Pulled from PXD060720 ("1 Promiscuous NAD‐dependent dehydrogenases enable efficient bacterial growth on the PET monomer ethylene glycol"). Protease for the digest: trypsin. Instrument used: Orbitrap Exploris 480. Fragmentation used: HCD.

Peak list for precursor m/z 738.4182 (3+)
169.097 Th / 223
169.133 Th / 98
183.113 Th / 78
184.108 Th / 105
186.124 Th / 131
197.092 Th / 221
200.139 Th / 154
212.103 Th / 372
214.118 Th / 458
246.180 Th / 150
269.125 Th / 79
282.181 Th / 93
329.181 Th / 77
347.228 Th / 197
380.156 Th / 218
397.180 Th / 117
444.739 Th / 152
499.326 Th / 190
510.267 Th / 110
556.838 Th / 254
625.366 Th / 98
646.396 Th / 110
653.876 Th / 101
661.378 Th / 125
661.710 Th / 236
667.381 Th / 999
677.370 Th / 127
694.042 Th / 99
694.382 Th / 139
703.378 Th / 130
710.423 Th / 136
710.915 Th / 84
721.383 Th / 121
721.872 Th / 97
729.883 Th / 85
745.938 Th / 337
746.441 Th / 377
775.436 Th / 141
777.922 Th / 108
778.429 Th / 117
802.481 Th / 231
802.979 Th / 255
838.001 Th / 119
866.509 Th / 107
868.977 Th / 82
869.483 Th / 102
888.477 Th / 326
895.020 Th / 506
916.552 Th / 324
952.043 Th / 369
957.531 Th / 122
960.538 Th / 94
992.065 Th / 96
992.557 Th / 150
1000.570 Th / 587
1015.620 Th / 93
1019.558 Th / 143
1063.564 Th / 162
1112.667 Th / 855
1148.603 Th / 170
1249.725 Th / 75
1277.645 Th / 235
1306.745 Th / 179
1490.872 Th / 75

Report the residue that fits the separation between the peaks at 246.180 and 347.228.
The interval measures 101.048 and matches threonine (T), residue mass 101.048.

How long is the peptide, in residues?
Peptide length = 24 residues.

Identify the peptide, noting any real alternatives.
* VNPNGGAIALGHPVGATGALVTVK (near certain, 99%)

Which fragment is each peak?
- 184.108: int NP-28
- 186.124: a2
- 197.092: b2-17
- 212.103: int NP
- 214.118: b2
- 246.180: y2
- 269.125: int PNG
- 347.228: y3
- 397.180: int PNGGA
- 510.267: int PNGGAI
- 556.838: y12^2
- 625.366: y13^2
- 653.876: y14^2
- 667.381: y22^3
- 710.423: y15^2
- 745.938: y16^2
- 746.441: y16^2 iso1
- 802.481: y17^2
- 802.979: y17^2 iso1
- 838.001: y18^2
- 866.509: y19^2
- 895.020: y20^2
- 916.552: y10
- 952.043: y21^2
- 1000.570: y22^2
- 1015.620: y11
- 1112.667: y12
- 1249.725: y13
- 1306.745: y14
- 1490.872: y16
Further peaks fit a co-eluting peptide: AKEEMLEFPGVVK (2+, m/z 738.89): b2 200.139, b3 329.181, y5 499.326, y6 646.396, y7 775.436, y9 1019.558, y10 1148.603, y11 1277.645